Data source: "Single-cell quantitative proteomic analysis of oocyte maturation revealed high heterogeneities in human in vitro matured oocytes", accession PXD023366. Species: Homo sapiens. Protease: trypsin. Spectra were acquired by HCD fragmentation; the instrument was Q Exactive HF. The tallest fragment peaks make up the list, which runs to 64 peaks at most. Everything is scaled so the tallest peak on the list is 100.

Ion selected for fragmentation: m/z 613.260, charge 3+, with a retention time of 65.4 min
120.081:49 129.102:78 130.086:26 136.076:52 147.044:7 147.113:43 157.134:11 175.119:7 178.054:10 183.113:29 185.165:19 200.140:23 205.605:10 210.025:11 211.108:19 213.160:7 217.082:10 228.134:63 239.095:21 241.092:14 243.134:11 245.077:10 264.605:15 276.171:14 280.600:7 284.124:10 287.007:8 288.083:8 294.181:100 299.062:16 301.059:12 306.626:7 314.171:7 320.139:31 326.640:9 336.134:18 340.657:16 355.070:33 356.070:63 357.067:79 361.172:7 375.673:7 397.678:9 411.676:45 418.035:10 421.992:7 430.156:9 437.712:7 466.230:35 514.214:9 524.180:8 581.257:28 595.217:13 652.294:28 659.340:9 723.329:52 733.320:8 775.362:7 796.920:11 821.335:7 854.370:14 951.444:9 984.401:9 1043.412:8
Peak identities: 147.113 is y1 +K, 294.181 is y2 +F, 466.230 is y4 +GD, 581.257 is y5 +D, 652.294 is y6 +A, 723.329 is y7 +A, 854.370 is y8 +M, 228.134 is b2 +LN, 821.335 is b7, 984.401 is b8 +Y, 129.102 is y1-H2O, 130.086 is y1-NH3, 276.171 is y2-H2O, 211.108 is b2-NH3, 200.140 is a2, 288.083 is int. DGD, 120.081 is imm F, 136.076 is imm Y
Peptide call: LNLEAINYMAADGDFK + an iron(III) ion in place of three protons (+52.911 Da) (site open)
Est. probability: 0.90
Observed mass: 1836.758 Da